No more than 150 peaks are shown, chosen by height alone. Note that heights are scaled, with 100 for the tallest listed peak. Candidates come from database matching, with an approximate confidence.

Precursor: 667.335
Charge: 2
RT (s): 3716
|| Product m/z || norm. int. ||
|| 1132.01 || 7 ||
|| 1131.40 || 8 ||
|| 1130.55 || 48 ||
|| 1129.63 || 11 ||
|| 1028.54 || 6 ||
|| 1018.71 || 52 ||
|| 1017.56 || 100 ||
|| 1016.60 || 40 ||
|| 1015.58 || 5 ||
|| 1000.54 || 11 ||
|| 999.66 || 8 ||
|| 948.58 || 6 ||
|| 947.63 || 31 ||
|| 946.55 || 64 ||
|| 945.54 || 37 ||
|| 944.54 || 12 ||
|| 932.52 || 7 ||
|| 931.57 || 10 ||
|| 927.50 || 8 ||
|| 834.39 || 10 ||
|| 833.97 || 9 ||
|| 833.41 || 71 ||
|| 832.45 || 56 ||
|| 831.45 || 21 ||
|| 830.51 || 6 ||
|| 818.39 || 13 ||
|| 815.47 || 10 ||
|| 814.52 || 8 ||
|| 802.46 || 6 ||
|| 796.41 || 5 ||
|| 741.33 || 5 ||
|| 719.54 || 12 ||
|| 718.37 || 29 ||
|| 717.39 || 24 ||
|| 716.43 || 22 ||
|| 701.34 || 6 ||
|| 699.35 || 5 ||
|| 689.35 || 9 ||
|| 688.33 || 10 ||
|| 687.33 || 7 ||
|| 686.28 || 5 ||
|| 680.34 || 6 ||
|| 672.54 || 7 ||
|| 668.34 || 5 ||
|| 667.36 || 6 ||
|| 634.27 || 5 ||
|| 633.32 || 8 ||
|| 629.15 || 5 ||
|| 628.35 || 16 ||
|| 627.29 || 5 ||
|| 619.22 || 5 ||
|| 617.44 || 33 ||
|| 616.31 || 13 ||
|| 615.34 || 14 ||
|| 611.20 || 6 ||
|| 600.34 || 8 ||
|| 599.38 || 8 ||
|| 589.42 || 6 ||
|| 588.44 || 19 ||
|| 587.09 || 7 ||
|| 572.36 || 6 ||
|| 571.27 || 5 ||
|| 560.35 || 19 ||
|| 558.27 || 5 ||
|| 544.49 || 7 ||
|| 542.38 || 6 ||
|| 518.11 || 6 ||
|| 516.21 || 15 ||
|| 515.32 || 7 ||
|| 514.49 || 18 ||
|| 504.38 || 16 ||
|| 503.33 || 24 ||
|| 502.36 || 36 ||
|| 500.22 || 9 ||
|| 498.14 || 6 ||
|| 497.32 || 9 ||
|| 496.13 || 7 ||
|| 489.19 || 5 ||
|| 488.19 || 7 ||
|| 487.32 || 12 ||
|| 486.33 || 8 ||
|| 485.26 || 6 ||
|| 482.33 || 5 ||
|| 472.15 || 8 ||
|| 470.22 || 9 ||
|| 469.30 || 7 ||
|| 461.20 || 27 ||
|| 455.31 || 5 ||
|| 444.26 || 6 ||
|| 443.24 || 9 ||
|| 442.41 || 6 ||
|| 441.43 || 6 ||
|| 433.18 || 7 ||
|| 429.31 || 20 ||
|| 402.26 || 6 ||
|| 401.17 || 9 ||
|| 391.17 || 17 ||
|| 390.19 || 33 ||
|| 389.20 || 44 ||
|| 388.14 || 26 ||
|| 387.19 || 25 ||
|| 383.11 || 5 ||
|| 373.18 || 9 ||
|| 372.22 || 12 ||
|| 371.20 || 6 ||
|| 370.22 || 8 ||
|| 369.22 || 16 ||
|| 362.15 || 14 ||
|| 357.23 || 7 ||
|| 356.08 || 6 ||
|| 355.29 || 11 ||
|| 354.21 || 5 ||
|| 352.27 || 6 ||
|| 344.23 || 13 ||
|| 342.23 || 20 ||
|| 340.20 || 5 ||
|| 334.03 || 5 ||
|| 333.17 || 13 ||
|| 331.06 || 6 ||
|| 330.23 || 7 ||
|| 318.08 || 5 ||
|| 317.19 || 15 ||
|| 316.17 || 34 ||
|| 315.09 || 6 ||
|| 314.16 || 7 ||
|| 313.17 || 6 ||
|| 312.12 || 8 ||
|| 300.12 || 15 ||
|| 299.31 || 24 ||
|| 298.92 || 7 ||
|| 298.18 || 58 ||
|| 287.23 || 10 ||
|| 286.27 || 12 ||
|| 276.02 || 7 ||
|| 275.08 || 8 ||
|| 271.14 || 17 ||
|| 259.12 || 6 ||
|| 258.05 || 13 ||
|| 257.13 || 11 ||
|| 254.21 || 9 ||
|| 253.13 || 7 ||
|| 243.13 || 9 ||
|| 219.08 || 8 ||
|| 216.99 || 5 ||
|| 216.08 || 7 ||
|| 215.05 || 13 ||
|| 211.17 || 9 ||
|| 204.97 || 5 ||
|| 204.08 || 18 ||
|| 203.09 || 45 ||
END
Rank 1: TTWDLVNDIEK, 50%
Observed mass: 1332.655 Da
Interpreted peaks: b2 at 203.09, b3 or y3 at 389.20, y8 at 945.54, y6 at 717.39, b6 at 716.43, y3-17 or b3-17 at 372.22, y4-17 at 487.32, y8-18 or b8-18 at 927.50, b5-18 at 599.38, a7 at 802.46

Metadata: The specimen is from Arabidopsis thaliana. Proteolytic enzyme: trypsin. Mass spectrometer: Orbitrap Fusion. Fragmentation method: HCD. Fragment m/z values are accurate only to about 0.5.